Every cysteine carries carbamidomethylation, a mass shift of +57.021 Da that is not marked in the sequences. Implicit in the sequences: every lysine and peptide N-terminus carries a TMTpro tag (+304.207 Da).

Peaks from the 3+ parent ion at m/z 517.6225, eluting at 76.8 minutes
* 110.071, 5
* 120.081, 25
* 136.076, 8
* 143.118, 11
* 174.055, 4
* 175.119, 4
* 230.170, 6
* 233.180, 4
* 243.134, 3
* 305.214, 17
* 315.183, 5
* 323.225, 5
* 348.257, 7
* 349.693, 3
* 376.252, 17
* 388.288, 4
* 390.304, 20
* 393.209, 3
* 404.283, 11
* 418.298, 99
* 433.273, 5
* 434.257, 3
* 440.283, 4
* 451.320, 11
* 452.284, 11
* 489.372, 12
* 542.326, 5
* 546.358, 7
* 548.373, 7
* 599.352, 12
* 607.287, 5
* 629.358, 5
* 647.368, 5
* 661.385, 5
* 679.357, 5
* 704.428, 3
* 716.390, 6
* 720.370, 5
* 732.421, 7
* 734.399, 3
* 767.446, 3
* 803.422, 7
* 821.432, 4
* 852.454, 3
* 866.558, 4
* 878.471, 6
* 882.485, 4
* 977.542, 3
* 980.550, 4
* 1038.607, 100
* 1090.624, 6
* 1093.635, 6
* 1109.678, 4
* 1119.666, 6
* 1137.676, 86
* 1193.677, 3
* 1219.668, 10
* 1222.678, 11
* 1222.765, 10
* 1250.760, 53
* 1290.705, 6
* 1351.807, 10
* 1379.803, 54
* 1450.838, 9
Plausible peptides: {"LGEGAVLSMVDR": 0.99}
Modified residues: only the fixed ones
Calculated monoisotopic mass: 1549.8459 Da
Precursor error: -0.1 ppm
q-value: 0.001
Observed mass: 1549.846 Da
Matched peaks: 418.298 = b1, 390.304 = a1, 305.214 = cleaved tag, 732.421 = b5, 607.287 = y5, 661.385 = b4, 720.370 = y6, 175.119 = y1, 704.428 = a5

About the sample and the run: Species: Rattus norvegicus. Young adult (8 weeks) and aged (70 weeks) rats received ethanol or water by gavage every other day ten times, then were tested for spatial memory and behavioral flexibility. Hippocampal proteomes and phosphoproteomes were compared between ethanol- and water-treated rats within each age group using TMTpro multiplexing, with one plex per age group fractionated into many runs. Protease: trypsin. Instrument | Q Exactive HF.